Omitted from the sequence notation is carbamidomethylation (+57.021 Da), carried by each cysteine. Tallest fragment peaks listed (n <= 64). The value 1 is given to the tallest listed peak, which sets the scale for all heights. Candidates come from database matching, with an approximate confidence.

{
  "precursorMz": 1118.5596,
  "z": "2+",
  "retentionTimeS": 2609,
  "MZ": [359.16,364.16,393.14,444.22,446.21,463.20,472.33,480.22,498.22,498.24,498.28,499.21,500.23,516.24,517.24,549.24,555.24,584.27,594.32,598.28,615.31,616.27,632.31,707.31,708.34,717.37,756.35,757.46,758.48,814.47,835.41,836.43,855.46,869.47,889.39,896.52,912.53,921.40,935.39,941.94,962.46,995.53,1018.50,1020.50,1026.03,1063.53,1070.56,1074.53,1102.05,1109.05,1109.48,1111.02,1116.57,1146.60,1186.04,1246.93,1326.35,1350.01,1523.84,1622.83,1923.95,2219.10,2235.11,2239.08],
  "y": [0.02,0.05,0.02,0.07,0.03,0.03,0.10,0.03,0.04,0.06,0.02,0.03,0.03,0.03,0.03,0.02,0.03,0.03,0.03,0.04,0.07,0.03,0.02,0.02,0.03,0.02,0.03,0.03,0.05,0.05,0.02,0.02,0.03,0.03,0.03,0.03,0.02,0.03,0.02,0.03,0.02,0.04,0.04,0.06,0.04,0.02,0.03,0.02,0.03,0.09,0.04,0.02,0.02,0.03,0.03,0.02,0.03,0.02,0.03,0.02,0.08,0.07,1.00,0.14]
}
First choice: NASATAVEYLADDTGADVALLR
Estimated confidence: 90%
Competing matches: none in contention
Chemical formula: C95H154N26O36
Monoisotopic mass: 2235.1019 Da
Error: +1.2 ppm
Intensity explained: 16%
Bond coverage: 7 of 21
Neutral mass: 2235.105 Da
Order taken from the database: N1-A2, S3-A6, E8-L10, A11-T14, A16-V18, A19-R22
What each peak is: 472.33: y4, 615.31: b7, 1020.50: b10, 814.47: y8, 498.22: b6-H2O, 598.28: b7-NH3, 1026.03: y20++, 499.21: b6-NH3, 757.46: y7, 889.39: b9-H2O, 516.24: b6

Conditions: Sample source (organism): Caulobacter vibrioides NA1000. Recorded for this sample: strain: NA1000; material: whole cells. enzyme=trypsin. The mass spectrometer used for acquisition was timsTOF Pro.